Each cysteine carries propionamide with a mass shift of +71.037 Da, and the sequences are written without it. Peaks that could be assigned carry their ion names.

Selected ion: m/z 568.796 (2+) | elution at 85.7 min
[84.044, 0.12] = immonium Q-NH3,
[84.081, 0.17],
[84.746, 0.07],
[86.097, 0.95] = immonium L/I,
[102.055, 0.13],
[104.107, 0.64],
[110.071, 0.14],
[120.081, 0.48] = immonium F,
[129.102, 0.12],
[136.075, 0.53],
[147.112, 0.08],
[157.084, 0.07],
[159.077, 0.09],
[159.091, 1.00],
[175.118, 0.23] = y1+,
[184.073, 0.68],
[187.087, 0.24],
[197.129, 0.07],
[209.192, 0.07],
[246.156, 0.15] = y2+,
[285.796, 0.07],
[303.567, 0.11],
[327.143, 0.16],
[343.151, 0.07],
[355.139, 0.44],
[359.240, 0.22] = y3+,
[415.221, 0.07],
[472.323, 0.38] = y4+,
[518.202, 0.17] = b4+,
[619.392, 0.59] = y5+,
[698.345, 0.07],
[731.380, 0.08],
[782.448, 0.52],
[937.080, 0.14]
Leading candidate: TQCNFILAR, probability 99%
PTMs: only the fixed ones; Bonds covered: 5 of 8; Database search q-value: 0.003; Peptide ends: one end was not made by the enzyme; Stretches of unproven order: T1-N4

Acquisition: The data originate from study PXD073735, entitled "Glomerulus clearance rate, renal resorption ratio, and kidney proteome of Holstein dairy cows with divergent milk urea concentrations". The analysed material came from Bos taurus. Sample details: strain: German Holstein; material: kidney cortex and medulla; medium: total mixed ration, 15% crude protein. Enzyme used for proteolysis: trypsin. Tandem mass spectra were obtained on Q Exactive HF.